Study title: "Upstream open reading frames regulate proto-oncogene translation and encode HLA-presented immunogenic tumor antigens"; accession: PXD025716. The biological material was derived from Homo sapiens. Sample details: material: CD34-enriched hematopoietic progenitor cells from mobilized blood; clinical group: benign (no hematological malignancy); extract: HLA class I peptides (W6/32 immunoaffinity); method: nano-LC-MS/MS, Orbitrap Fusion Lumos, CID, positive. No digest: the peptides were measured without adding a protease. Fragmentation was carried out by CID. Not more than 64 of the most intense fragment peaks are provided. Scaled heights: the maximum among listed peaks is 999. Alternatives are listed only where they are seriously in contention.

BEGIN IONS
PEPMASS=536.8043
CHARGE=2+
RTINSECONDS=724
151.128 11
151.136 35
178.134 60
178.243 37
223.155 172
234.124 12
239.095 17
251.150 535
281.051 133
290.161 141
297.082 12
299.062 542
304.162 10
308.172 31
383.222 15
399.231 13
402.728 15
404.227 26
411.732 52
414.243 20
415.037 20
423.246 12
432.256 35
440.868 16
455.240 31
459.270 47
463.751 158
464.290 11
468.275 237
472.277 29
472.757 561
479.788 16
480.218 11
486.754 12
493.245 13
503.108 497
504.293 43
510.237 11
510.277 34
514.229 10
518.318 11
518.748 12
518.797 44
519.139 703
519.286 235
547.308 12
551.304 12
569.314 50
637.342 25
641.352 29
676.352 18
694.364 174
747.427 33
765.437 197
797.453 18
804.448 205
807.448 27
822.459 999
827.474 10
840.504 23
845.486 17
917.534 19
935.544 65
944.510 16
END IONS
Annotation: y7 (822.46), b2 (251.15), y8++ (468.28), y7-H2O (804.45), y6 (765.44), a2 (223.16), b8++ (463.75), b3-H2O (290.16), y8 (935.54), y7++ (411.73), y4 (569.31), y8-H2O++ (459.27), b5 (504.29), y3 (432.26), y6-H2O (747.43), b3 (308.17), b8-NH3++ (455.24), b6 (641.35), y3-H2O (414.24), y8-H2O (917.53), b7 (797.45), y6++ (383.22), y7-H2O++ (402.73), b7++ (399.23), y4-H2O (551.30)
ID: HLGPVHREK
Estimated confidence: high, 99%
Formula: C47H77N17O12
Calculated mass: 1071.5938 Da
Share of listed intensity explained: 48%
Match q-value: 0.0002
Source protein: Nck-associated protein 1-like (NCKAP1L, P55160)
Species: Homo sapiens